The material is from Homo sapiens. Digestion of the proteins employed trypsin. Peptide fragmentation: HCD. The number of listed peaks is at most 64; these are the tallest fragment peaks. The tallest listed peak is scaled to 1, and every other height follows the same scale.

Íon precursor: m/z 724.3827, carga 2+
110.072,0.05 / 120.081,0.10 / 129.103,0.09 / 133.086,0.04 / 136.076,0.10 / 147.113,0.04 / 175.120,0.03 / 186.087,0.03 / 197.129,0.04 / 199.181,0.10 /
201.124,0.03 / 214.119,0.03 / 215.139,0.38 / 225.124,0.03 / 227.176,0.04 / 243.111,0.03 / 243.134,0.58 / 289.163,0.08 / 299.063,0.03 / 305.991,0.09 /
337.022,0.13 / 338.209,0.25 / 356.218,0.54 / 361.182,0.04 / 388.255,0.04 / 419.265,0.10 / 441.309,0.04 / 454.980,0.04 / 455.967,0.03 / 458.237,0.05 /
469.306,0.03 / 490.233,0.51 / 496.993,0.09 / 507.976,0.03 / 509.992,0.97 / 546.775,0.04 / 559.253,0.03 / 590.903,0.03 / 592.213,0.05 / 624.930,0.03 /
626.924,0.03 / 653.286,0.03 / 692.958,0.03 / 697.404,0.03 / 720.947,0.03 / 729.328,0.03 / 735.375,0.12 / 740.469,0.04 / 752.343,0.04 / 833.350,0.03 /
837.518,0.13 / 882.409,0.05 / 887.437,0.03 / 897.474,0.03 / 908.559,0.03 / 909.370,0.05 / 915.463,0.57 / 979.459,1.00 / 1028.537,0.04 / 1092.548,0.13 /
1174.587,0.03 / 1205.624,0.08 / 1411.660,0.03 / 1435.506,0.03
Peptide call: EILLPM[Oxidation]MTDQLK (good)
Elemental formula: C63H110N14O20S2
Theoretical neutral mass: 1446.7462 Da
Error: +3.2 ppm
Share of listed intensity explained: 62%
Cleavages seen: 7 of 11
Protein match: Dedicator of cytokinesis protein 1 (DOCK1, Q14185)
Residues: 857-868
Species: Homo sapiens
Neutral mass: 1446.751 Da
Order not fixed by the main ion series: E1-I2, M7-D9, Q10-L11
Explained peaks:
110.072,0.05 <?> / 120.081,0.10 <?> / 129.103,0.09 <y1-H2O> / 133.086,0.04 <?> / 136.076,0.10 <?> / 147.113,0.04 <y1> / 175.120,0.03 <?> / 186.087,0.03 <?> / 197.129,0.04 <?> / 199.181,0.10 <IL-CO internal> /
201.124,0.03 <?> / 214.119,0.03 <?> / 215.139,0.38 <a2> / 225.124,0.03 <b2-H2O> / 227.176,0.04 <IL internal> / 243.111,0.03 <?> / 243.134,0.58 <b2> / 289.163,0.08 <?> / 299.063,0.03 <?> / 305.991,0.09 <?> /
337.022,0.13 <?> / 338.209,0.25 <b3-H2O> / 356.218,0.54 <b3> / 361.182,0.04 <?> / 388.255,0.04 <y3> / 419.265,0.10 <?> / 441.309,0.04 <a4> / 454.980,0.04 <?> / 455.967,0.03 <?> / 458.237,0.05 <y8-CH4SO^2+> /
469.306,0.03 <b4> / 490.233,0.51 <y8^2+> / 496.993,0.09 <?> / 507.976,0.03 <?> / 509.992,0.97 <?> / 546.775,0.04 <y9^2+> / 559.253,0.03 <?> / 590.903,0.03 <?> / 592.213,0.05 <PM[Oxidation]MTD internal> / 624.930,0.03 <?> /
626.924,0.03 <?> / 653.286,0.03 <?> / 692.958,0.03 <?> / 697.404,0.03 <?> / 720.947,0.03 <?> / 729.328,0.03 <?> / 735.375,0.12 <y6> / 740.469,0.04 <?> / 752.343,0.04 <?> / 833.350,0.03 <?> /
837.518,0.13 <?> / 882.409,0.05 <y7> / 887.437,0.03 <?> / 897.474,0.03 <?> / 908.559,0.03 <?> / 909.370,0.05 <?> / 915.463,0.57 <y8-CH4SO> / 979.459,1.00 <y8> / 1028.537,0.04 <?> / 1092.548,0.13 <y9> /
1174.587,0.03 <?> / 1205.624,0.08 <y10> / 1411.660,0.03 <?> / 1435.506,0.03 <?>